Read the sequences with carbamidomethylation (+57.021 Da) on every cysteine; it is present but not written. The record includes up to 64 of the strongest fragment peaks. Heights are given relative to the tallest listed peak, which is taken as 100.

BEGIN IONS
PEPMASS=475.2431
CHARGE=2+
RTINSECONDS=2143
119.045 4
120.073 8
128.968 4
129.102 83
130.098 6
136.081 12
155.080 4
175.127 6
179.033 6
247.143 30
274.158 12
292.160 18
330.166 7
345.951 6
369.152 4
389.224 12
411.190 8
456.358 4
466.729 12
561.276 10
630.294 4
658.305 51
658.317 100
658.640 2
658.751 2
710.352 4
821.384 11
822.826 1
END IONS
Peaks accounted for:
658.317  y6
821.384  y7
411.190  y7^2
292.160  b2
389.224  b3
561.276  b5
274.158  b2-H2O
466.729  precursor-NH3^2
155.080  internal-PG
Putative peptide: KYPGDVDR (confidence 0.99)
Chemical formula: C41H64N12O14
Calculated monoisotopic mass: 948.4665 Da
Share of listed intensity explained: 43%
Bonds covered: 4 of 7
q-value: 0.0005
Organism: Ornithodoros moubata
Measured neutral mass: 948.472 Da
Stretches of unproven order: G4-D5, V6-R8

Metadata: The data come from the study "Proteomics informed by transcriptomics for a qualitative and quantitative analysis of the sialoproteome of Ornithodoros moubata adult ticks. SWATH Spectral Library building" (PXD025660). The sample originates from Ornithodoros moubata. Pilocarpine-stimulated saliva; in-solution trypsin digestion (DTT, iodoacetamide); pooled digest analysed by nanoLC C18, 45 min gradient, positive ESI on TripleTOF 6600+ in DDA mode (top 100) for spectral library. The proteins underwent trypsin digestion. Mass spectrometer: TripleTOF 6600.